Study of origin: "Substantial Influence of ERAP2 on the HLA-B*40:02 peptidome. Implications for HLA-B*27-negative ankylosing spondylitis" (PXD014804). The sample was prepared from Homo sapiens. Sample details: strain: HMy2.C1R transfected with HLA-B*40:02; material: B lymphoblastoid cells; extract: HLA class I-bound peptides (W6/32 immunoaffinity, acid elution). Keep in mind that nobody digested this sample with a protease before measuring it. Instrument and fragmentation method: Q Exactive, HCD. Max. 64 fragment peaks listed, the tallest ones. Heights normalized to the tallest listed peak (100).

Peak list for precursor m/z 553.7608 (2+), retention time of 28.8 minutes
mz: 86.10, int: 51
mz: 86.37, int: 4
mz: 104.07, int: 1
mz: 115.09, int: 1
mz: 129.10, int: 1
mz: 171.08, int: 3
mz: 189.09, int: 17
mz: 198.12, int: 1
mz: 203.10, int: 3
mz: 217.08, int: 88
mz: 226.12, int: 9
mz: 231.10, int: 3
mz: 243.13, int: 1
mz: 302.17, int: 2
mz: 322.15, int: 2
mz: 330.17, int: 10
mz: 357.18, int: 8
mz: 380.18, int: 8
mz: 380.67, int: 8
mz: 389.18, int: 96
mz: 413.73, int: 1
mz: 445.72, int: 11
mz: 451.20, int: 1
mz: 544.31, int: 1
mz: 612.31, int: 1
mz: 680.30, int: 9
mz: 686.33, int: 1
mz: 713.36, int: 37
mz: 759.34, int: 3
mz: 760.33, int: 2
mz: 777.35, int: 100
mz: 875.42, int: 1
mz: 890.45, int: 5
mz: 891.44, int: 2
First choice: SEIPQTERM[+15.9949] [99%]
Modifications: oxidation on M9
Explained intensity: 97%
Backbone bonds with an ion: 5 of 8
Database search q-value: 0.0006
Protein: SAP domain-containing ribonucleoprotein (SARNP, P82979)
Order taken from the database: S1-E2, Q5-T6, R8-M9
Explained peaks: 86.10 is imm. L/I, 189.09 is a2, 198.12 is internal PQ-CO, 203.10 is internal TE-CO, 217.08 is b2, 226.12 is internal PQ, 231.10 is internal TE, 243.13 is internal EI, 302.17 is a3, 322.15 is y2, 330.17 is b3, 357.18 is y6-CH4SO^2+, 380.18 is y6-H2O^2+, 380.67 is y6-NH3^2+, 389.18 is y6^2+, 413.73 is y7-CH4SO^2+, 445.72 is y7^2+, 451.20 is y3, 612.31 is internal PQTER, 680.30 is y5, 713.36 is y6-CH4SO, 759.34 is y6-H2O, 760.33 is y6-NH3, 777.35 is y6, 890.45 is y7